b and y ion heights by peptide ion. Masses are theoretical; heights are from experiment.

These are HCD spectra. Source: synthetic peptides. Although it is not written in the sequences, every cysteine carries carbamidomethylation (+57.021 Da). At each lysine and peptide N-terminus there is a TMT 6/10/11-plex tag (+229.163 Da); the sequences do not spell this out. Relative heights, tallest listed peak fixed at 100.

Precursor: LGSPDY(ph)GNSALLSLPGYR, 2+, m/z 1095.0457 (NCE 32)
#1 175.119 ... 27% = y1
#2 338.182 ... 5% = y2
#3 343.254 ... 58% = b1
#4 395.204 ... 4% = y3
#5 400.276 ... 36% = b2
#6 487.308 ... 78% = b3
#7 492.257 ... 100% = y4
#8 584.361 ... 2% = b4
#9 605.341 ... 17% = y5
#10 692.373 ... 28% = y6
#11 699.387 ... 47% = b5
#12 805.457 ... 14% = y7
#13 851.895 ... 2% = y15^2
#14 918.541 ... 8% = y8
#15 942.417 ... 5% = b6
#16 989.578 ... 7% = y9
#17 999.439 ... 2% = b7
#18 1076.610 ... 7% = y10
#19 1113.482 ... 5% = b8
#20 1190.653 ... 2% = y11
#21 1200.514 ... 2% = b9
#22 1247.674 ... 5% = y12
#23 1271.551 ... 3% = b10
#24 1384.635 ... 7% = b11
#25 1490.704 ... 11% = y13
#26 1497.719 ... 7% = b12
#27 1584.751 ... 2% = b13
#28 1697.835 ... 3% = b14
#29 1702.784 ... 9% = y15
#30 1789.816 ... 2% = y16
#31 1846.837 ... 5% = y17

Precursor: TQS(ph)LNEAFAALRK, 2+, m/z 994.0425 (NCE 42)
#1 331.218 ... 95% = b1
#2 376.276 ... 100% = y1
#3 459.276 ... 52% = b2
#4 503.324 ... 6% = y7^2
#5 532.377 ... 11% = y2
#6 645.461 ... 6% = y3
#7 681.409 ... 3% = y10^2
#8 716.498 ... 9% = y4
#9 787.535 ... 14% = y5
#10 934.604 ... 10% = y6
#11 1005.641 ... 28% = y7
#12 1134.683 ... 8% = y8
#13 1248.726 ... 14% = y9
#14 1361.810 ... 11% = y10

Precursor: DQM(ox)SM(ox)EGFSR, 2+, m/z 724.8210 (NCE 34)
#1 175.119 ... 53% = y1
#2 262.151 ... 14% = y2
#3 345.197 ... 100% = b1
#4 409.219 ... 8% = y3
#5 466.241 ... 88% = y4
#6 473.256 ... 28% = b2
#7 595.283 ... 16% = y5
#8 620.291 ... 11% = b3
#9 707.323 ... 12% = b4
#10 983.401 ... 9% = b6
#11 1040.423 ... 17% = b7
#12 1104.445 ... 9% = y9

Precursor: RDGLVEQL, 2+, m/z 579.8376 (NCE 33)
#1 132.102 ... 6% = y1
#2 260.160 ... 13% = y2
#3 336.206 ... 6% = b4^2
#4 385.740 ... 19% = b5^2
#5 389.203 ... 3% = y3
#6 450.261 ... 89% = b6^2
#7 488.271 ... 3% = y4
#8 501.298 ... 21% = b2
#9 514.290 ... 100% = b7^2
#10 558.320 ... 3% = b3
#11 671.404 ... 7% = b4
#12 770.472 ... 17% = b5
#13 899.515 ... 29% = b6
#14 1027.573 ... 7% = b7

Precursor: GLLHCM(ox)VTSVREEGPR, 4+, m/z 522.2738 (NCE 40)
#1 175.119 ... 37% = y1
#2 272.172 ... 56% = y2
#3 287.192 ... 15% = b1
#4 325.713 ... 17% = b4^2
#5 329.193 ... 26% = y3
#6 400.276 ... 69% = b2
#7 405.728 ... 11% = b5^2
#8 421.728 ... 2% = y7^2
#9 458.236 ... 10% = y4
#10 465.244 ... 11% = y8^2
#11 479.246 ... 5% = b6^2
#12 513.360 ... 100% = b3
#13 515.767 ... 17% = y9^2
#14 528.780 ... 2% = b7^2
#15 565.302 ... 24% = y10^2
#16 587.278 ... 7% = y5
#17 650.419 ... 12% = b4
#18 672.354 ... 2% = b10^2
#19 718.835 ... 3% = y12^2
#20 810.449 ... 3% = b5
#21 879.447 ... 2% = b13^2

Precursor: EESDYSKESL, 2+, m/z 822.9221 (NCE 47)
#1 132.102 ... 1% = y1
#2 359.213 ... 58% = b1
#3 488.255 ... 36% = b2
#4 575.287 ... 14% = b3
#5 690.314 ... 100% = b4
#6 705.434 ... 8% = y4
#7 792.466 ... 6% = y5
#8 853.378 ... 13% = b5
#9 940.410 ... 10% = b6
#10 955.530 ... 6% = y6
#11 1157.589 ... 2% = y8